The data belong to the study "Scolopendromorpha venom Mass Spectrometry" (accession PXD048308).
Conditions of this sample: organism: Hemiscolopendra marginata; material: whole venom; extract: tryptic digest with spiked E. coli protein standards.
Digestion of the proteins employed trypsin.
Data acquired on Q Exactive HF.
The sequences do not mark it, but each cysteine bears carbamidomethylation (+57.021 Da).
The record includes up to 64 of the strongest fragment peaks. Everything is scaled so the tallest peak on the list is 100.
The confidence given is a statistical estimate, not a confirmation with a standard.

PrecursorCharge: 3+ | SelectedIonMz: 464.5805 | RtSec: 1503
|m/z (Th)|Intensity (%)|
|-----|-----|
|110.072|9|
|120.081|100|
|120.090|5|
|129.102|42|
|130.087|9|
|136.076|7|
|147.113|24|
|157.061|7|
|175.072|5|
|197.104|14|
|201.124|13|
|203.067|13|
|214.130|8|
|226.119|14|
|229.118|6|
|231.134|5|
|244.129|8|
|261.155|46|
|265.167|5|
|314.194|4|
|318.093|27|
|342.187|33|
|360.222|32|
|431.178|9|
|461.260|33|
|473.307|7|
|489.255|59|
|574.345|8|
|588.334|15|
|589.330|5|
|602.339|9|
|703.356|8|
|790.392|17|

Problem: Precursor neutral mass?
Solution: The expression (m/z − 1.00728) × 3 evaluates to 1390.720 Da.

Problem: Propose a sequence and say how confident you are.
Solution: {"GRQFLSDDIVNK": 0.99}

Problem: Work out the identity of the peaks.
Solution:
y1	147.113
y2	261.155
y3	360.222
y4	473.307
y5	588.334
y6	703.356
y7	790.392
b2	214.130
b3	342.187
b4	489.255
b5	602.339
y1-18	129.102
y1-17	130.087
y2-17	244.129
b2-17	197.104
a3	314.194
a4	461.260
a5	574.345
internal SD-28	175.072
internal LS	201.124
internal SD	203.067
internal DI	229.118
internal SDD	318.093
internal LSDD	431.178
immonium F	120.081